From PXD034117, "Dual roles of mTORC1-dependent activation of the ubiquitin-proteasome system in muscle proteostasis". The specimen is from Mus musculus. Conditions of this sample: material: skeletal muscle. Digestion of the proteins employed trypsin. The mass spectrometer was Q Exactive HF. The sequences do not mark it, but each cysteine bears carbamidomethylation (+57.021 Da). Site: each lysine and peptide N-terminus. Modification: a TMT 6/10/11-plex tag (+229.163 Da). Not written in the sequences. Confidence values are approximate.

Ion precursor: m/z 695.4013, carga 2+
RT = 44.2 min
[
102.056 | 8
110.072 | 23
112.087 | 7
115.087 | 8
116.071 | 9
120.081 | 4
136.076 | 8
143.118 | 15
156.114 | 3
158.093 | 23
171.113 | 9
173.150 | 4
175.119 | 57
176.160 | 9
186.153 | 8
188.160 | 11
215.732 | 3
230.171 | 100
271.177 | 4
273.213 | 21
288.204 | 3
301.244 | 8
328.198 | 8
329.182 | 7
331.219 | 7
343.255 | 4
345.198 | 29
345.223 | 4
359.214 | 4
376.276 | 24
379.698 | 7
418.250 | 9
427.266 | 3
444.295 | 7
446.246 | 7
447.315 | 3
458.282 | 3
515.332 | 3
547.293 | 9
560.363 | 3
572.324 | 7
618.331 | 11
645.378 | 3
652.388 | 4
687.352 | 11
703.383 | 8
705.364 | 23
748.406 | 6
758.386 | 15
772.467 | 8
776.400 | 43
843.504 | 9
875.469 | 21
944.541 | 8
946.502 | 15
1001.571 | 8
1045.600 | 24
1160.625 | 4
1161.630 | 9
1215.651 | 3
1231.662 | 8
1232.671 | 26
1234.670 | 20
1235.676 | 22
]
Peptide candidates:
- DTTASAVAVGLR (0.99)
Modifications: only the fixed ones
Theoretical neutral mass: 1388.7826 Da
Precursor error: +3.9 ppm
Share of listed intensity explained: 61%
Protein: Trifunctional enzyme subunit alpha, mitochondrial (Hadha, Q8BMS1)
Residues: 520-531
Order not fixed by the main ion series: none
Fragment annotation: 230.171 intact tag, 175.119 y1, 776.400 b6, 345.198 b1, 1045.600 y11, 158.093 y1-NH3, 705.364 b5, 875.469 b7, 758.386 b6-H2O, 946.502 b8, 143.118 internal-AV-CO, 618.331 b4, 687.352 b5-H2O, 171.113 internal-AV, 843.504 y9, 547.293 b3, 418.250 a2, 772.467 y8, 328.198 y3-NH3, 112.087 imm R-NH3, 446.246 b2, 329.182 internal-ASAV, 444.295 y4, 748.406 a6, 271.177 y2-NH3, 345.223 y3, 515.332 y5, 288.204 y2, 427.266 y4-NH3